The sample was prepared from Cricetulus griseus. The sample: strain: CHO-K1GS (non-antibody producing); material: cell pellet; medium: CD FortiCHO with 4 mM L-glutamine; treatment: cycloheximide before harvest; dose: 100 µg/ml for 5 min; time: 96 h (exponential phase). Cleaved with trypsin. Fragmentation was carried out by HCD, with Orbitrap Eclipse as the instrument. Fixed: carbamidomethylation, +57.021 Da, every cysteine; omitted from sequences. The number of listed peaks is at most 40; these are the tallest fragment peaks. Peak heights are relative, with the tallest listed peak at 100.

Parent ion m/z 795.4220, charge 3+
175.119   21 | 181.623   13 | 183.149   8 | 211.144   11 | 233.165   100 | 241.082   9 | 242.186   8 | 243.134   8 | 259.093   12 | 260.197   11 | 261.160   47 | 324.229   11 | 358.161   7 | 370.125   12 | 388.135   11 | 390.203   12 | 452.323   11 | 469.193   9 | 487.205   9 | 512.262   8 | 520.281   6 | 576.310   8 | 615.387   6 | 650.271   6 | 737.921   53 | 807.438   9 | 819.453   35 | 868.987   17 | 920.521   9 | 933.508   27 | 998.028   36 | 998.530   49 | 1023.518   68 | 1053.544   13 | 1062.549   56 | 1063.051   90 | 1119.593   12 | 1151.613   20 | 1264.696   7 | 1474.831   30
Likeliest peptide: FLEEEVYPLLKPYGSVMELK (0.99)
Monoisotopic mass: 2383.2385 Da
Mass error: +2.4 ppm
Share of listed intensity explained: 90%
Cleavages seen: 11 of 19
Neutral mass: 2383.244 Da
Residues whose order the peaks leave open: F1-L2, P8-L9, P12-V16, M17-E18, L19-K20
Ion assignments: [(183.149, "internal PL-CO"), (211.144, "internal PL"), (233.165, "a2"), (241.082, "internal EE-H2O"), (242.186, "y2-H2O"), (243.134, "internal LE"), (259.093, "internal EE"), (260.197, "y2"), (261.160, "b2"), (324.229, "internal PLL"), (358.161, "internal EEV"), (370.125, "internal EEE-H2O"), (388.135, "internal EEE"), (390.203, "b3"), (452.323, "internal PLLK"), (487.205, "internal EEEV"), (512.262, "y9^2"), (520.281, "y4"), (576.310, "y10^2"), (737.921, "y13^2"), (819.453, "y14^2"), (868.987, "y15^2"), (933.508, "y16^2"), (998.028, "y17^2"), (998.530, "y17^2 iso1"), (1023.518, "y9"), (1053.544, "y18-H2O^2"), (1062.549, "y18^2"), (1063.051, "y18^2 iso1"), (1151.613, "y10"), (1264.696, "y11"), (1474.831, "y13")]